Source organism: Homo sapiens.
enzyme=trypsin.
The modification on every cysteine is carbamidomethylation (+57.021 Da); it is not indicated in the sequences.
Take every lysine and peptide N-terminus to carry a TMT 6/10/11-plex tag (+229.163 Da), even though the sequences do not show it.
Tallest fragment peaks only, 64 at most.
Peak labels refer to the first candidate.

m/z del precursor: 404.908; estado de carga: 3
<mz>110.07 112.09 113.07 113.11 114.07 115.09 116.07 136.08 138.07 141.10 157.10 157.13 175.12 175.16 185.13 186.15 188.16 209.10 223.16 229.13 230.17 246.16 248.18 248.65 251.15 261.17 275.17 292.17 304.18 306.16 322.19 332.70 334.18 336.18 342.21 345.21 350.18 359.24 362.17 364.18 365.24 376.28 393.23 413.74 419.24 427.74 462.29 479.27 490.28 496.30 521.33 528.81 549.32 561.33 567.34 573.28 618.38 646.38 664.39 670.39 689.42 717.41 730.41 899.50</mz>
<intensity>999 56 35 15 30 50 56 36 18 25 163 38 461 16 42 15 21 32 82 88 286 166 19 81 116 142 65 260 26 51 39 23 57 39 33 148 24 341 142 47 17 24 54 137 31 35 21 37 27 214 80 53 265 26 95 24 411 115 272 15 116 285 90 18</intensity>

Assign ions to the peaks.
175.12: y(1) +R, 246.16: y(2) +A, 359.24: y(3) +L, 496.30: y(4) +H, 248.65: y(4)++, 567.34: y(5) +A, 664.39: y(6) +P, 332.70: y(6)++, 275.17: b(2)++ +RY, 646.38: b(3) +P, 717.41: b(4) +A, 427.74: b(5)++ +H, 229.13: y(2)-NH3, 342.21: y(3)-NH3, 479.27: y(4)-NH3, 618.38: a(3), 157.13: internal LA-CO, 185.13: internal LA, 209.10: internal AH, 223.16: internal HL-CO, 251.15: internal HL, 306.16: internal PAH, 322.19: internal AHL, 419.24: internal PAHL, 110.07: imm(H), 112.09: imm(R-NH3), 136.08: imm(Y), 230.17: cleaved tag

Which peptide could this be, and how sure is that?
RYPAHLAR 90%

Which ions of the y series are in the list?
y1, y2, y3, y4, y5 and y6.

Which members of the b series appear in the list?
b2, b3, b4 and b5.